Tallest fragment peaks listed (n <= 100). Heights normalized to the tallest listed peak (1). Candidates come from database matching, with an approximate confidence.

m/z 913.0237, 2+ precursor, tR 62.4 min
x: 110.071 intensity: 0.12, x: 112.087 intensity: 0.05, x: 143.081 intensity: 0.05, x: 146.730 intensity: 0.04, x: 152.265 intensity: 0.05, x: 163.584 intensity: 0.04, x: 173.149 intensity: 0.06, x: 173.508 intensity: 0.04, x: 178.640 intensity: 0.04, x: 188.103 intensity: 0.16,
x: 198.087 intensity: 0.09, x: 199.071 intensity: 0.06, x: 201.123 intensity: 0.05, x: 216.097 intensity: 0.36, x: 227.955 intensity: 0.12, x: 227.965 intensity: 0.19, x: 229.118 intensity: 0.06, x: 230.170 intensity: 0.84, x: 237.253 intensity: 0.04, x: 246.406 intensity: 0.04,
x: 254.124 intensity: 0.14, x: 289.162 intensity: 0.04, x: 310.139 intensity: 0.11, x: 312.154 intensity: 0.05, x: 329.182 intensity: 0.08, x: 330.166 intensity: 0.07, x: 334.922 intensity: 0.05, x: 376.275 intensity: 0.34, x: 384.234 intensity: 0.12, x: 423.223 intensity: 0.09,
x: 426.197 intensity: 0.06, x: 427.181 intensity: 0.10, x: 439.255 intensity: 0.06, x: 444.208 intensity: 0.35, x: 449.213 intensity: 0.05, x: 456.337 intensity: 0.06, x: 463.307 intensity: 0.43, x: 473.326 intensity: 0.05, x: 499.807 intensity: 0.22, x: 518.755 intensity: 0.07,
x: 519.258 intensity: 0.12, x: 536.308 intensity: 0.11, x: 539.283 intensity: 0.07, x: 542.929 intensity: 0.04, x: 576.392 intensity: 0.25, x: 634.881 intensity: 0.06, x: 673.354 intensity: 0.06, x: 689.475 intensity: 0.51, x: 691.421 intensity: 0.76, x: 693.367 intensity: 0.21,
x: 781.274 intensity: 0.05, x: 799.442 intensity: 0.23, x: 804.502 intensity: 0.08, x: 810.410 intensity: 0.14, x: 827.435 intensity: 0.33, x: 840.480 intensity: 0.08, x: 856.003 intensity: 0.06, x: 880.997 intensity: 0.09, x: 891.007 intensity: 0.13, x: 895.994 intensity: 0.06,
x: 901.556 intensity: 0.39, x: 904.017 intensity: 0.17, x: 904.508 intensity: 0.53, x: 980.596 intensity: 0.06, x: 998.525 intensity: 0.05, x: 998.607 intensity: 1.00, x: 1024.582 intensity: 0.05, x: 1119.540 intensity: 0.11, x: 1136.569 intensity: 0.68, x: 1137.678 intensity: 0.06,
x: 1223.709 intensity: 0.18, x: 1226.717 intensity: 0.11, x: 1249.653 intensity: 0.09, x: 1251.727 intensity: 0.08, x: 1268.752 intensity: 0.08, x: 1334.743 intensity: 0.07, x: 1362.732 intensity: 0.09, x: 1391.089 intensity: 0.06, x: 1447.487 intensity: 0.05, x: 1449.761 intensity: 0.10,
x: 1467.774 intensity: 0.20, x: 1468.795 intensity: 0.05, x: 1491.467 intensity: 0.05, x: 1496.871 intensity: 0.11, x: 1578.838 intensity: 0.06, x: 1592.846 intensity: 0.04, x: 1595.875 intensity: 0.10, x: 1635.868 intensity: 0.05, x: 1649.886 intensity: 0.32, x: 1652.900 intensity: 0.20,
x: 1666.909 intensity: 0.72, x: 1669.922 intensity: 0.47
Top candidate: NTLDINRPPDLLSK(tmt), probability 0.99
Modifications: a TMT 6/10/11-plex tag on K14 | Intensity explained: 67% | Backbone bonds with an ion: 12 of 13 | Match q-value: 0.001
What each peak is: 112.087 Imm-R-NH3, 188.103 a(2), 198.087 b(2)-H2O, 199.071 b(2)-NH3, 201.123 int(LS), 216.097 b(2), 229.118 int(LD), 230.170 whole tag, 310.139 int(PPD), 312.154 b(3)-NH3, 329.182 b(3), 330.166 int(TLD), 376.275 y(1), 384.234 int(INR), 423.223 int(PPDL), 426.197 b(4)-H2O, 427.181 b(4)-NH3, 439.255 int(PDLL), 444.208 b(4), 463.307 y(2), 499.807 y(7)^2, 536.308 int(PPDLL), 539.283 b(5)-H2O, 576.392 y(3), 634.881 y(9)^2, 673.354 b(12)-NH3^2, 689.475 y(4), 691.421 y(10)^2, 799.442 a(7), 804.502 y(5), 810.410 b(7)-NH3, 827.435 b(7), 856.003 y(13)^2, 901.556 y(6), 904.017 p-H2O^2, 904.508 p-NH3^2, 980.596 y(7)-H2O, 998.607 y(7), 1119.540 b(10)-NH3, 1136.569 b(10), 1137.678 y(8)-NH3, 1249.653 b(11), 1251.727 y(9)-NH3, 1268.752 y(9), 1334.743 a(12), 1362.732 b(12), 1449.761 b(13), 1496.871 y(11)

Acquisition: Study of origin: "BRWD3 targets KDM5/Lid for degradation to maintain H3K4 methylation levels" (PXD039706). The sample analysed here came from Drosophila melanogaster. Sample details: material: embryos; time: 18-24 h after egg laying; extract: anti-HA immunoprecipitation; mixed conditions: BRWD3-HA IP and Oregon-R control IP, 3 replicates each. enzyme=trypsin. These are HCD spectra acquired on Orbitrap Fusion.